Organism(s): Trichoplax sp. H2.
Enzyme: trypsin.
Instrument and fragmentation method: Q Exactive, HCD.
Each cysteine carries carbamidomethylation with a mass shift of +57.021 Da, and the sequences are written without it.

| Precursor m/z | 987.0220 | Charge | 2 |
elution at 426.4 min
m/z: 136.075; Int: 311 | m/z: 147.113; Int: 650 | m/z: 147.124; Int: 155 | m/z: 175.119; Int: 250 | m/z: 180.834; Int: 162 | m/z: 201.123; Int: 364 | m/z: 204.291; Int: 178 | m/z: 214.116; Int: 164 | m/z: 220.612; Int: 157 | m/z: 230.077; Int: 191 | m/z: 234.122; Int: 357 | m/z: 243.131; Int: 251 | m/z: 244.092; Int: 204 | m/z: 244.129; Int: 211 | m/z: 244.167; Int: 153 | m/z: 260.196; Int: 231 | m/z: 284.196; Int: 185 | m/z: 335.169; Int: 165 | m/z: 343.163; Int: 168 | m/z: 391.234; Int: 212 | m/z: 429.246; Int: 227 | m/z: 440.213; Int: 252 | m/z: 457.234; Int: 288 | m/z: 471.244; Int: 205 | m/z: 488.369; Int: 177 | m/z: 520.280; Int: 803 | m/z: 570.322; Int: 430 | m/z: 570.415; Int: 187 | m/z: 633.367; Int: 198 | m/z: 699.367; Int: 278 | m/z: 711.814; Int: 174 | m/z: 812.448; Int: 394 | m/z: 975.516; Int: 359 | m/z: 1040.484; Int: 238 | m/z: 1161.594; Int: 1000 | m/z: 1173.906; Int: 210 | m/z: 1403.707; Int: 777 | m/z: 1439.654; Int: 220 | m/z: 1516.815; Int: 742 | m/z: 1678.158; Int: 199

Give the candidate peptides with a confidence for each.
KDNVLELWNDLIEMIK
Reliability: secure

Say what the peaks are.
1161.594 (y9); 520.280 (y4); 1403.707 (y11); 1516.815 (y12); 147.113 (y1); 570.322 (b5); 812.448 (b7); 975.516 (y8); 457.234 (b4); 699.367 (b6); 440.213 (b4-NH3); 243.131 (internal LE); 260.196 (y2); 429.246 (a4); 391.234 (y3); 244.129 (b2); 471.244 (internal DLIE); 633.367 (y5); 230.077 (internal DN); 343.163 (internal NDL); 214.116 (internal NV)

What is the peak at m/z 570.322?
m/z 570.322 represents b5, namely the first 5 residues (KDNVL), charge 1+.